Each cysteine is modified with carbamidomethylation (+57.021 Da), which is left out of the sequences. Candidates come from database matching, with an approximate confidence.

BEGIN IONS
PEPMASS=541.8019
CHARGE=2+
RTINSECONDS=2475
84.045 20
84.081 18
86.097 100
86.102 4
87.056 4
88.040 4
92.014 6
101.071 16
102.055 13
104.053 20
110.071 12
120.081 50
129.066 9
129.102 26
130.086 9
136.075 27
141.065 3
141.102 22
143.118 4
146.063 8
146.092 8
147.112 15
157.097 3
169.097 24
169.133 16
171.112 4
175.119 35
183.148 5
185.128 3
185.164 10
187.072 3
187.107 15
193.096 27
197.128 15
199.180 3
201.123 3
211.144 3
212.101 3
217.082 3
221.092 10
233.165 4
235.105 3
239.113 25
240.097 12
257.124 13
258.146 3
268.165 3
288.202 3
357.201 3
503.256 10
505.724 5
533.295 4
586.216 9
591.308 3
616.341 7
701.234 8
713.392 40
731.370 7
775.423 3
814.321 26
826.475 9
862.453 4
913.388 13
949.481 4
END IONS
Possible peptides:
#1 QQIPLVNDR, probability 99%
Theoretical neutral mass: 1081.5880 Da
Explained intensity: 37%
Bonds covered: 5 of 8
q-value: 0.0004
Protein match: Cytochrome b559 subunit alpha (psbE, G9FIA7)
Location: 62-70
Organism: Phaeocystis antarctica
Precursor neutral mass: 1081.589 Da
Residues the ladder does not order: V6-D8
Marked peaks:
- Imm-Q-17, 84.05
- Imm-L/I, 86.10
- Imm-N, 87.06
- Imm-D, 88.04
- a1, 101.07
- y1, 175.12
- b2-18, 239.11
- b2-17, 240.10
- b2, 257.12
- y6^2, 357.20
- y4, 503.26
- y5, 616.34
- y6, 713.39
- y7, 826.48

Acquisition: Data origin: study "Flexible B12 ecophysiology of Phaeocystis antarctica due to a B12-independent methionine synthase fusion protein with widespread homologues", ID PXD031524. Source species: Phaeocystis antarctica. Digestion protease: trypsin. The mass spectrometer used for acquisition was Q Exactive.